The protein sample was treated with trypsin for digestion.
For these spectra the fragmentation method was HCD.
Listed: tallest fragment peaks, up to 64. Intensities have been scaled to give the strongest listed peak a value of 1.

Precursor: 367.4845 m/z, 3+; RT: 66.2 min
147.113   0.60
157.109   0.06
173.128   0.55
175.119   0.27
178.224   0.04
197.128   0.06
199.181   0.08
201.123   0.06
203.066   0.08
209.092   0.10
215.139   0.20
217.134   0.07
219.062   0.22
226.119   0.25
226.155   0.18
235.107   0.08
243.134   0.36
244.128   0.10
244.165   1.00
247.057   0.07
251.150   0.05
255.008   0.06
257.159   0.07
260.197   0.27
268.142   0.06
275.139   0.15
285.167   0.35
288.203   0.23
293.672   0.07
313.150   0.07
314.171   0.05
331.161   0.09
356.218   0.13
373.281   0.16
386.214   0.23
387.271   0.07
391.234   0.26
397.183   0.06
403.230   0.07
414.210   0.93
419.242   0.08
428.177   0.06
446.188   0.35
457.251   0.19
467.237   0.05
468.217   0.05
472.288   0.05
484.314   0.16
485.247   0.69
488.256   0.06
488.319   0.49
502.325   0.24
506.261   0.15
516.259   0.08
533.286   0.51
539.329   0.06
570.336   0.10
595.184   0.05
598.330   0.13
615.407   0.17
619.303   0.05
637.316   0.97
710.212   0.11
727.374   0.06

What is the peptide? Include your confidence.
#1 DKSDC(mmts)DFPK [99%]

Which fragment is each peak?
147.113: y1
244.165: y2
391.234: y3
506.261: y4
244.128: b2
331.161: b3
446.188: b4
595.184: b5
710.212: b6
226.155: y2-H2O
226.119: b2-H2O
313.150: b3-H2O
428.177: b4-H2O

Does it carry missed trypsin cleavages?
1 found, after K2.

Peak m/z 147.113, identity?
Assignment for m/z 147.113: y1, i.e. the last residue (K), charge 1+.

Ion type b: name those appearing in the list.
b2, b3, b4, b5 and b6.

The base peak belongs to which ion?
The peak at m/z 244.165 belongs to y2, i.e. the last 2 residues (PK), charge 1+.